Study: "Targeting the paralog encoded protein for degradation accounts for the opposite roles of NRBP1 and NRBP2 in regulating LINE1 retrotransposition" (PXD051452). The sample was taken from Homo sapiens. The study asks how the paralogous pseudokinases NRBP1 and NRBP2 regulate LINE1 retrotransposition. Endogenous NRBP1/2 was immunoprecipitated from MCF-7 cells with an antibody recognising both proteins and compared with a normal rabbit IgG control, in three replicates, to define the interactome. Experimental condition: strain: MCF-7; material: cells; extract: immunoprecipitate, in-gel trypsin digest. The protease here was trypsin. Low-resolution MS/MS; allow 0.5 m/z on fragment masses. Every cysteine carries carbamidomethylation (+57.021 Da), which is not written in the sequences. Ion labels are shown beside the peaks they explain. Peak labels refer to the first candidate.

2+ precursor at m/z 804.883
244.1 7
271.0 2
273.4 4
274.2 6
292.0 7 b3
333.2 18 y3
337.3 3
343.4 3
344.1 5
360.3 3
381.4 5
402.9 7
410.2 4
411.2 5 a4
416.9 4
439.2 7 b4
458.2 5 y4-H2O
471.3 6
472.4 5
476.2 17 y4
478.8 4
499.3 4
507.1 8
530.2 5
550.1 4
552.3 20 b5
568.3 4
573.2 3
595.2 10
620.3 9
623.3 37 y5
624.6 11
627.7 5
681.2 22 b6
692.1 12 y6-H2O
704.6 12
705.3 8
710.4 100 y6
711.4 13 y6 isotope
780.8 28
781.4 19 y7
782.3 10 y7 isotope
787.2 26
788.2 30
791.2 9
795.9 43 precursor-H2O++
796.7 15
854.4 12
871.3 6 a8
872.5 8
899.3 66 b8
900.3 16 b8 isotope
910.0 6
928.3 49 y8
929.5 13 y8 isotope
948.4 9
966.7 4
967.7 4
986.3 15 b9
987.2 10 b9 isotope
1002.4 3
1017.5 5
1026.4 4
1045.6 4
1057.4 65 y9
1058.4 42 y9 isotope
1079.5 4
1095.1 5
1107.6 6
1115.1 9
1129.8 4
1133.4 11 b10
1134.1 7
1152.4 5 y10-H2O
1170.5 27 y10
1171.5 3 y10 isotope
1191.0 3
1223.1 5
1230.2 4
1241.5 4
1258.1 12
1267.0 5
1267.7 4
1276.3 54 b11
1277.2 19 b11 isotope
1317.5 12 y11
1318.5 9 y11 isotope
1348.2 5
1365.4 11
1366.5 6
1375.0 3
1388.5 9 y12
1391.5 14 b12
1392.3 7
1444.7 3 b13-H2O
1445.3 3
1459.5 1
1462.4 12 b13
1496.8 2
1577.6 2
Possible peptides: {"GYAFIEFASFE[Methyl]DAK": "very likely, 90%"}
Calculated monoisotopic mass: 1607.7508 Da
Share of listed intensity explained: 65%
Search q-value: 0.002
Protein match: Nucleolin (NCL, P19338)
Location: 524-537
Organism: Homo sapiens
Stretches of unproven order: G1-Y2